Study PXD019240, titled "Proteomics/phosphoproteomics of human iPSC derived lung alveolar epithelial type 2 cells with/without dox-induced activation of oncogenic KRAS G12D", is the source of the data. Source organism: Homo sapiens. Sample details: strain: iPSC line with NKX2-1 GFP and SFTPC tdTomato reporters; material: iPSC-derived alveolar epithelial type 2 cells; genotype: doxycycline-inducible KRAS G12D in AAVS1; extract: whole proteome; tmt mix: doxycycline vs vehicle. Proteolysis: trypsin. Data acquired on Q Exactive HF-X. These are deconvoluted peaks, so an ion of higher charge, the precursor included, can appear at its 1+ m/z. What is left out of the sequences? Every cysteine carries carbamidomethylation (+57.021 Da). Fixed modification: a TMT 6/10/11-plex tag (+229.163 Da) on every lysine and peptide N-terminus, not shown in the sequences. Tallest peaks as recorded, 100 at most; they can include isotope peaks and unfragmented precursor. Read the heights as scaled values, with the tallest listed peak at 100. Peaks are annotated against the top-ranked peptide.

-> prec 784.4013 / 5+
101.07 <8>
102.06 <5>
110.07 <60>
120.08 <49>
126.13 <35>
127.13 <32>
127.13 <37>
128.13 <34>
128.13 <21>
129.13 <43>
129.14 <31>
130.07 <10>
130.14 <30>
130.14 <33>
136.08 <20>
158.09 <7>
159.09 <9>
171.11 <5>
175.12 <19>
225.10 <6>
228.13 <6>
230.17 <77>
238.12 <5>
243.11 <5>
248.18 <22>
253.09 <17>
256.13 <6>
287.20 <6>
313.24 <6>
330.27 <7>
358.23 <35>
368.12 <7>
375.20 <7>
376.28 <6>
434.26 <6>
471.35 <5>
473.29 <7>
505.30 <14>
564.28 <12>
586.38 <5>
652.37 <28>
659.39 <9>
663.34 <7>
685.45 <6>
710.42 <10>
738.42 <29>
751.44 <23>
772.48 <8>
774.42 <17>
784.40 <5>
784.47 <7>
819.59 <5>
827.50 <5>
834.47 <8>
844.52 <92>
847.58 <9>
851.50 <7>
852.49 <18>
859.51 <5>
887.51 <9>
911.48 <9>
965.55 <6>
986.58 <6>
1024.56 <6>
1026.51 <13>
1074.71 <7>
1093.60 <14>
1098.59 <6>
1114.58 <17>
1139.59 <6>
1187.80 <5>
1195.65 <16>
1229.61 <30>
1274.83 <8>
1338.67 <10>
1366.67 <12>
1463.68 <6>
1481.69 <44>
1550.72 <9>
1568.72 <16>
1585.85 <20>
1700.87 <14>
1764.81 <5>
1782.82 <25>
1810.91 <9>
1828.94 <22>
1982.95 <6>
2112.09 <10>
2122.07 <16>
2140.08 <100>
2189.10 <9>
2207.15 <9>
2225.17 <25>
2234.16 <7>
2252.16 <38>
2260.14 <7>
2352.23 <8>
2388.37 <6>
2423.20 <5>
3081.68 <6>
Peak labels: 175.12 (y1 +R), 564.28 (y5), 663.34 (y6 +V), 1098.59 (y10), 1195.65 (y11 +P), 1585.85 (y14 +FSR), 1700.87 (y15 +D), 1828.94 (y16 +Q), 2189.10 (y20), 2260.14 (y21 +A), 2423.20 (y22 +Y), 358.23 (b1 +Q), 738.42 (b4 +PPW), 851.50 (b5 +L), 965.55 (b6 +N), 1093.60 (b7 +Q), 158.09 (y1-17), 1810.91 (y16-18), 834.47 (b5-17), 710.42 (a4), 784.40 (precursor(5+)), 238.12 (int PTG-18), 256.13 (int PTG), 101.07 (immonium Q), 120.08 (immonium F), 136.08 (immonium Y), 159.09 (immonium W), 230.17 (intact tag), 126.13 (reporter), 127.13 (reporter), 127.13 (reporter), 128.13 (reporter), 128.13 (reporter), 129.13 (reporter), 129.14 (reporter), 130.14 (reporter), 130.14 (reporter)
Best hit: QPPWLNQPTGFYASSSVQDFSRPPPQLVSTSNR, very strong
Modified residues: only the fixed ones; Monoisotopic mass: 3916.9699 Da; Bonds covered: 16 of 32; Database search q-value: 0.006; Protein match: LIM domain only protein 7 (LMO7, Q8WWI1); Protein positions: 1524-1556; Order not fixed by the main ion series: P2-W4, P8-F11, S14-V17, F20-R22, P24-L27, S29-N32